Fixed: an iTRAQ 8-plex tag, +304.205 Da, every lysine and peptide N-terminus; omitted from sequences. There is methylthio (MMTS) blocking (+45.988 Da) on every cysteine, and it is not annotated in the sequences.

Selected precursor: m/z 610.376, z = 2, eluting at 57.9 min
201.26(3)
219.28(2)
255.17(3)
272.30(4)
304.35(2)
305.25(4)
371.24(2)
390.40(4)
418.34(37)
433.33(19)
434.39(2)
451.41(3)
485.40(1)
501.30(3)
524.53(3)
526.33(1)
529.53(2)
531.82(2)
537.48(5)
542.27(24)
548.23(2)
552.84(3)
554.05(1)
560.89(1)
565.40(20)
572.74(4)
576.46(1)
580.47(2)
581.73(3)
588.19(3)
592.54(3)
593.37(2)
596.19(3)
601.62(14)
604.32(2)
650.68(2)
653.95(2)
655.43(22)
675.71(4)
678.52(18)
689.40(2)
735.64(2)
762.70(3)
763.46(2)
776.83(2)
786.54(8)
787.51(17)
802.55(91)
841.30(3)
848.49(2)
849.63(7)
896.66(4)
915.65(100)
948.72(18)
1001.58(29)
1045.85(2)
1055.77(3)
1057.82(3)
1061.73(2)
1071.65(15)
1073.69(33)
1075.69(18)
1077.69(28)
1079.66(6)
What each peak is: 255.17 y2-NH3; 272.30 y2; 390.40 a1; 418.34 b1; 537.48 a2; 542.27 y5; 565.40 b2; 601.62 p-H2O(2+); 655.43 y6; 678.52 b3; 802.55 y7; 849.63 b5; 948.72 b6
Top candidate: LFIGNVPR (prob. 99%)
Calculated monoisotopic mass: 1218.7391 Da
Intensity explained: 42%
Backbone bonds with an ion: 5 of 7
Observed mass: 1218.737 Da

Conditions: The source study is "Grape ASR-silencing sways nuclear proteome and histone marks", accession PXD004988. Taxonomy: Vitis vinifera. The study examines how RNAi knockdown of the grape ASR gene VvMSA affects the nuclear proteome of embryogenic cells. Nuclear proteins from wild-type and VvMSA-RNAi cells, four biological replicates each, were split into three sequential extraction fractions. Each fraction set was compared by iTRAQ 8-plex after SCX peptide fractionation. Sample conditions: strain: 41B embryogenic cell line; material: nuclei of embryogenic suspension cells; medium: half-strength MS medium with glycerol, maltose and naphthoxyacetic acid; extract: NaCl fraction (nucleosolic proteins); itraq mix: wild type (4 channels) and VvMSA-RNAi (4 channels). Protease: trypsin. Acquisition instrument: LTQ Orbitrap Velos. MS2 resolution: low (0.5 m/z tolerance).